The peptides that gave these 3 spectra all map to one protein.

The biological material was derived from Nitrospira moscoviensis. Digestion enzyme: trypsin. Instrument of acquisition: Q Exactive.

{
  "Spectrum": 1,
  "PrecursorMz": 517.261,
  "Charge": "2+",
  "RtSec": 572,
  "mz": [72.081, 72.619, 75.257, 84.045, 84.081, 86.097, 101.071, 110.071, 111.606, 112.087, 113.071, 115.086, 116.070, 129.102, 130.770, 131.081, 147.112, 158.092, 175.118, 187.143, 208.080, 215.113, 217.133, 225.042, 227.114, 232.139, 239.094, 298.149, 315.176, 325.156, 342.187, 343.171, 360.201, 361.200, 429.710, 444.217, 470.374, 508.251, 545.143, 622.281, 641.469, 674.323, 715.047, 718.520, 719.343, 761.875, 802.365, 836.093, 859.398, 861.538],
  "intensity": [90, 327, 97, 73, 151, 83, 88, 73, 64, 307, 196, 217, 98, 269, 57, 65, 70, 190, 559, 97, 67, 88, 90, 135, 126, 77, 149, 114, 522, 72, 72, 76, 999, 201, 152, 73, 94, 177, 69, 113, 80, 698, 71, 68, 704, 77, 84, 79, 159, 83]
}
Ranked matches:
#1 ASRPFDQGR (confident, 98%)
Peak annotations: 175.12 [y1+ +R] | 232.14 [y2+ +G] | 360.20 [y3+ +Q] | 719.34 [y6+ +PFD] | 315.18 [b3+ +ASR] | 674.32 [b6+ +PFD] | 859.40 [b8+ +QG] | 158.09 [y1-NH3+] | 215.11 [y2-NH3+] | 342.19 [y3-H2O+] | 343.17 [y3-NH3+] | 429.71 [y7-NH3++] | 298.15 [b3-NH3+] | 131.08 [a2+] | 508.25 [prec-H2O++] | 84.05 [imm Q-NH3] | 101.07 [imm Q] | 112.09 [imm R-NH3]

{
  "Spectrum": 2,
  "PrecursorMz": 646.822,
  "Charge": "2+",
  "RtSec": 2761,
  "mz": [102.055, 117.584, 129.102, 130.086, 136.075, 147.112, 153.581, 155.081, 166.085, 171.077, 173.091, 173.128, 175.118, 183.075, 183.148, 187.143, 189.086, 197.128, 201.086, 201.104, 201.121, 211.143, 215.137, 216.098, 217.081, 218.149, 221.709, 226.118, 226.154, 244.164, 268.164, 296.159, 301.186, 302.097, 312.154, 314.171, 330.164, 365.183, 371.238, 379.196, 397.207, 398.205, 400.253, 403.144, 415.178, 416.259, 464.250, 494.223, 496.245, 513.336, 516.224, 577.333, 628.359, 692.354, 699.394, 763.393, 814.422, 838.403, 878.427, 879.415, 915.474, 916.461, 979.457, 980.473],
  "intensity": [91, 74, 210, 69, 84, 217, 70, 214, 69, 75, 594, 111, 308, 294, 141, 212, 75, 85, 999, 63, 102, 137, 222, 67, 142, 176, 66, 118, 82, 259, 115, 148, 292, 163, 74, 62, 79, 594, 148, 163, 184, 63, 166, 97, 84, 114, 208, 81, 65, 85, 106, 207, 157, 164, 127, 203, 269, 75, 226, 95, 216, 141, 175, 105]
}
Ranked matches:
#1 EALTDADLVM(+15.99)AK (confident, 99%)
Peak annotations: 147.11 [y1+ +K] | 218.15 [y2+ +A] | 365.18 [y3+ +M(+15.99)] | 464.25 [y4+ +V] | 577.33 [y5+ +L] | 692.35 [y6+ +D] | 763.39 [y7+ +A] | 878.43 [y8+ +D] | 979.46 [y9+ +T] | 201.09 [b2+ +EA] | 314.17 [b3+ +L] | 129.10 [y1-H2O+] | 130.09 [y1-NH3+] | 201.12 [y2-NH3+] | 301.19 [y3-CH4SO+] | 400.25 [y4-CH4SO+] | 513.34 [y5-CH4SO+] | 628.36 [y6-CH4SO+] | 699.39 [y7-CH4SO+] | 814.42 [y8-CH4SO+] | 915.47 [y9-CH4SO+] | 183.08 [b2-H2O+] | 296.16 [b3-H2O+] | 397.21 [b4-H2O+] | 102.06 [a1+] | 173.09 [a2+] | 187.14 [int. LT-CO] | 189.09 [int. TD-CO] | 197.13 [int. LT-H2O] | 215.14 [int. LT] | 217.08 [int. TD] | 302.10 [int. DAD] | 312.15 [int. LTD-H2O] | 330.16 [int. LTD] | 403.14 [int. TDAD] | 415.18 [int. DADL]

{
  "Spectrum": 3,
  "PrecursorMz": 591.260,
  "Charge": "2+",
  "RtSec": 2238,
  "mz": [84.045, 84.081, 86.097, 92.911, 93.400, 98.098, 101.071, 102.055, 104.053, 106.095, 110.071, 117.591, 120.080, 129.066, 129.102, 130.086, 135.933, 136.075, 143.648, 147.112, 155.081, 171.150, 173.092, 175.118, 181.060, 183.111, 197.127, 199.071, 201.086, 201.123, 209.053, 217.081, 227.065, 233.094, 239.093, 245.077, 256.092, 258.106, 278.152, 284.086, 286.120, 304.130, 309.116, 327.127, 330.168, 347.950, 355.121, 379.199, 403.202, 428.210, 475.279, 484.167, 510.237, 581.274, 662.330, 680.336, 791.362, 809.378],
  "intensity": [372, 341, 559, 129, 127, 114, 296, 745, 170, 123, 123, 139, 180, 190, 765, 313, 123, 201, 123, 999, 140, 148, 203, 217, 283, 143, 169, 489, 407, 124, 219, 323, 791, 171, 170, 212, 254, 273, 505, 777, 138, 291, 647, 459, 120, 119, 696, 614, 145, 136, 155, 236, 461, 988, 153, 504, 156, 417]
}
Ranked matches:
#1 EDGAEVAMTMK (confident, 99%)
Peak annotations: 147.11 [y1+ +K] | 278.15 [y2+ +M] | 379.20 [y3+ +T] | 510.24 [y4+ +M] | 581.27 [y5+ +A] | 680.34 [y6+ +V] | 809.38 [y7+ +E] | 245.08 [b2+ +ED] | 129.10 [y1-H2O+] | 130.09 [y1-NH3+] | 662.33 [y6-H2O+] | 791.36 [y7-H2O+] | 227.07 [b2-H2O+] | 284.09 [b3-H2O+] | 355.12 [b4-H2O+] | 484.17 [b5-H2O+] | 102.06 [a1+] | 217.08 [a2+] | 101.07 [int. GA-CO] | 129.07 [int. GA] | 173.09 [int. AE-CO] | 201.09 [int. AE] | 233.09 [int. MT] | 258.11 [int. GAE] | 286.12 [int. AMT-H2O] | 304.13 [int. AMT] | 84.05 [imm E-H2O] | 84.08 [imm K-NH3] | 104.05 [imm M]

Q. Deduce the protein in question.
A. 3-oxoacyl-[acyl-carrier-protein] synthase 2 (fabF, A0A0K2GCE9).

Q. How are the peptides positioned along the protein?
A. EALTDADLVMAK (86-97), ASRPFDQGR (223-231), EDGAEVAMTMK (279-289).

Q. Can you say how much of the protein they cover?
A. The peptides include 32 of the 418 residues of the protein (8%).